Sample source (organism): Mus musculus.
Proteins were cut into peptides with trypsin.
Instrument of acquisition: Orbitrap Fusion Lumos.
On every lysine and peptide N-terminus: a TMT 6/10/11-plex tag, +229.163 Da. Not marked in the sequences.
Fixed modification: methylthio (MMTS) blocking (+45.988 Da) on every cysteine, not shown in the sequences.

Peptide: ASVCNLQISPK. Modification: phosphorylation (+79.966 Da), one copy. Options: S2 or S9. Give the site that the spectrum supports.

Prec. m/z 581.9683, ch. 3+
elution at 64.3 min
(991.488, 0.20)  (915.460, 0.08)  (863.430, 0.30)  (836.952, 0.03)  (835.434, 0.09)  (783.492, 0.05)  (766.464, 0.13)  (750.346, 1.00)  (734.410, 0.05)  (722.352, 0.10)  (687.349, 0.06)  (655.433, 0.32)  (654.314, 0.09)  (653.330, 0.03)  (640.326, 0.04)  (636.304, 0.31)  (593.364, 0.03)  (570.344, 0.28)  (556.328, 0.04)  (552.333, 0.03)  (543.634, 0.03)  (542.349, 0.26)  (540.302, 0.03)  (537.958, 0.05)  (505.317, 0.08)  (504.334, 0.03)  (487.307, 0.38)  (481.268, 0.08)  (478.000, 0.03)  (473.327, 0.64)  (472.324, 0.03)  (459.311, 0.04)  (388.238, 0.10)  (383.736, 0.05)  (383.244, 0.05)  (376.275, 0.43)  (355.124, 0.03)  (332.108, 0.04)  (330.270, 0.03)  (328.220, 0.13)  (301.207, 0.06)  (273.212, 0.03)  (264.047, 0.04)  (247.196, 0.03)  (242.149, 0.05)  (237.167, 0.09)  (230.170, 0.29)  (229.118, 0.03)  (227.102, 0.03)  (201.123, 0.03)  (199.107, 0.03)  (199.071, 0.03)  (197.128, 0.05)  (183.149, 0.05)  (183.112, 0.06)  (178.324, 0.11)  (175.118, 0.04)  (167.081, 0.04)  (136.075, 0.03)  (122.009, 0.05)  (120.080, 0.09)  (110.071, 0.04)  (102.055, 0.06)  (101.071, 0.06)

The modification resides on S9; written in full, ASVCNLQIS[Phospho]PK. The modification must be on S9, not on S2, to fit b3 at 487.307, b4 at 636.304 and b5 at 750.346.

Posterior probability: 0.99
Labelled peaks:
- 101.071: imm(Q)
- 230.170: whole tag
- 237.167: y2(2+)
- 242.149: LQ internal
- 264.047: CN internal
- 273.212: a1
- 301.207: b1
- 328.220: y4-H3PO4(2+)
- 376.275: y1
- 388.238: b2
- 459.311: a3
- 473.327: y2
- 487.307: b3
- 542.349: y3-H3PO4
- 636.304: b4
- 640.326: y3
- 655.433: y4-H3PO4
- 722.352: y10(2+)
- 750.346: b5
- 783.492: y5-H3PO4
- 835.434: a6
- 863.430: b6
- 991.488: b7